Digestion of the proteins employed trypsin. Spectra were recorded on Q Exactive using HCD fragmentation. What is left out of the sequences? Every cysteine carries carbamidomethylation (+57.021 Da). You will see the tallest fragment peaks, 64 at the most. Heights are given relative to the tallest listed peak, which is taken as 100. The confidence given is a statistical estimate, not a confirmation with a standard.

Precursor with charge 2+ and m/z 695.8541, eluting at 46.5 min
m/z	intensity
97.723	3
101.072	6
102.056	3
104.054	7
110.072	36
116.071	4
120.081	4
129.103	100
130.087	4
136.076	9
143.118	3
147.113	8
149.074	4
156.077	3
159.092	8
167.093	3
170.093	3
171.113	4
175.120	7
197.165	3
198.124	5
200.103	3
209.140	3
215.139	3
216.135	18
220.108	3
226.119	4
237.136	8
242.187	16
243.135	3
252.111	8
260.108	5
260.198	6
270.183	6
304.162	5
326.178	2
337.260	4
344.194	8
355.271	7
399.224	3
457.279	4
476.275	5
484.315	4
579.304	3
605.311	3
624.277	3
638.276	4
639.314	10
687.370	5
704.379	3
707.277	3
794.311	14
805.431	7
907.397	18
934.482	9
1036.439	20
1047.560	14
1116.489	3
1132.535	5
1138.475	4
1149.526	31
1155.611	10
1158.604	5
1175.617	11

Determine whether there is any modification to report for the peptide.
No modification to report.

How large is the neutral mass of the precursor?
Result 1389.694 Da; calc: (m/z − 1.00728) × 2.

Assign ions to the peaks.
E immonium at 102.056; y1+ at 175.120; b2+ at 242.187; y2+ at 304.162; b3-H2O+ at 337.260; b3+ at 355.271; b4+ at 484.315; y10++ at 639.314; y5+ at 707.277; y6+ at 794.311; y7+ at 907.397; y8+ at 1036.439; y9+ at 1149.526

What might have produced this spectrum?
LKLELSNCEER [high]

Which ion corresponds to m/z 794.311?
Assignment for m/z 794.311: y6+, i.e. the last 6 residues (SNCEER), charge 1+.

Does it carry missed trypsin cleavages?
The peptide has 1, after K2.